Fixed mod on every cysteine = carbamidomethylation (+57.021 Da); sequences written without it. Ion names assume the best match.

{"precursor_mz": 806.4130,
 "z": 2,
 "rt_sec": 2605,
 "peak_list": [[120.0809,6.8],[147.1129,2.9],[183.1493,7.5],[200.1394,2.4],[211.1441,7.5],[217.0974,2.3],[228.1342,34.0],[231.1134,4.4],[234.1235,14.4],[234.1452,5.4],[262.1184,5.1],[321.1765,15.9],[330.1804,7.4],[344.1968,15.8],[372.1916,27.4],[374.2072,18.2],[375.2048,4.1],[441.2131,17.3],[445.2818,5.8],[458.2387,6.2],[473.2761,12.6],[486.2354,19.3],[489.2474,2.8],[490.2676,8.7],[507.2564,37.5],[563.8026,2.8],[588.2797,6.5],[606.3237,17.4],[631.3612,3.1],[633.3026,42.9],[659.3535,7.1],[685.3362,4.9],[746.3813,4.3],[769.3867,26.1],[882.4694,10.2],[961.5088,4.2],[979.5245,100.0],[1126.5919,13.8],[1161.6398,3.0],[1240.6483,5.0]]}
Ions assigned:
  120.08 immonium F
  147.11 y1
  183.15 internal-PI-CO
  200.14 internal-IN-CO
  211.14 internal-PI
  228.13 internal-IN
  231.11 a2
  234.12 internal-NF-CO
  234.15 y2
  262.12 internal-NF
  321.18 y3
  344.20 a3
  372.19 b3
  374.21 internal-PIY
  375.20 internal-FIN
  458.24 a4
  473.28 internal-PIYV
  486.24 b4
  489.25 y4-H2O
  490.27 y8++
  507.26 y4
  563.80 y9++
  606.32 y5
  633.30 b5
  659.35 internal-PIYVW
  769.39 y6
  882.47 y7
  961.51 y8-H2O
  979.52 y8
  1126.59 y9
Interpretation: [Gln->pyro-Glu]-QFINFPIYVWSSK 99%
Modified residues: cyclisation to pyroglutamate on the N-terminus
Chemical formula: C81H110N16O19
Precursor error: -1.2 ppm
Share of listed intensity explained: 89%
Cleavages seen: 10 of 12
From protein: Endoplasmin (HSP90B1, P14625)
Protein's organism: Homo sapiens
Order not shown by the fragments: Q1-I3

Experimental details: Sample source (organism): Homo sapiens. Sample details: run type: fraction series; strain: Hep3B; material: cells; health: hepatocellular carcinoma; method: Q Exactive, data-dependent LC-MS/MS; fraction: fraction 22. Fragmentation by HCD.